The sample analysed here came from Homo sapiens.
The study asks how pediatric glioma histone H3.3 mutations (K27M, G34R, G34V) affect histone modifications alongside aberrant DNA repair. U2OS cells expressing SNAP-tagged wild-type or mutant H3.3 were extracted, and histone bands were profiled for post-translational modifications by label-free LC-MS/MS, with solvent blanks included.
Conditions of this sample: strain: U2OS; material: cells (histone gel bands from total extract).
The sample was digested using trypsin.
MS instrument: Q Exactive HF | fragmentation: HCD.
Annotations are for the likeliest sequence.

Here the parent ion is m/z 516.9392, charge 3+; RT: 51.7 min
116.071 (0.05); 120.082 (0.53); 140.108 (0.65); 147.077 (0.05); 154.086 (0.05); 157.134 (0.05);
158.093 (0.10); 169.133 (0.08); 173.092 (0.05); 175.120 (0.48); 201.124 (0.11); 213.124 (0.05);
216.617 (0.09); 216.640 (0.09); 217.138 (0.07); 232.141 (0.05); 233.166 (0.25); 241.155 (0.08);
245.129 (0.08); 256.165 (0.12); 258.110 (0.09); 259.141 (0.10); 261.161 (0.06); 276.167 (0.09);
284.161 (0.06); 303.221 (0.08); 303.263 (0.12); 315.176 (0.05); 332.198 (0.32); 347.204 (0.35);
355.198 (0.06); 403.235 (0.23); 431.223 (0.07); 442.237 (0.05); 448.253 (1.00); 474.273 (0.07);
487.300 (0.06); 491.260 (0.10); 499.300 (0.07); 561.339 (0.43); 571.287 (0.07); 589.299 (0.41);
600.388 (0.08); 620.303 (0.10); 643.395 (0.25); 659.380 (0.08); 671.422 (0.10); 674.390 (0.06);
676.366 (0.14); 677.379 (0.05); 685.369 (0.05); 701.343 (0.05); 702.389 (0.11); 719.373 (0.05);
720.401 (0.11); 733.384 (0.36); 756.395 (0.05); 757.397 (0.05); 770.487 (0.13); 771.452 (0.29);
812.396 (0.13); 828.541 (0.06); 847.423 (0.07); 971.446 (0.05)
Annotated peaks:
120.082  immonium F
158.093  y_1-NH3
173.092  int(TA)
175.120  y_1
256.165  int(K(prop)A)
258.110  int(AAD)
259.141  y_2-NH3
276.167  y_2
315.176  b_2-NH3
332.198  b_2
347.204  y_3
403.235  b_3
431.223  y_4-NH3
448.253  y_4
474.273  b_4
561.339  y_5
571.287  b_5-H2O
589.299  b_5
674.390  a_6
676.366  y_6
702.389  b_6
733.384  y_7
847.423  y_8
971.446  b_9-NH3
Candidates:
  FK(prop)AADLNGDLTATR [fairly confident]
Formula: C67H109N19O23; Calculated monoisotopic mass: 1547.7944 Da; Precursor error: +0.9 ppm; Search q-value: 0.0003; Protein match: Reticulocalbin-1 (RCN1, Q15293); Taxon: Homo sapiens; Precursor neutral mass: 1547.796 Da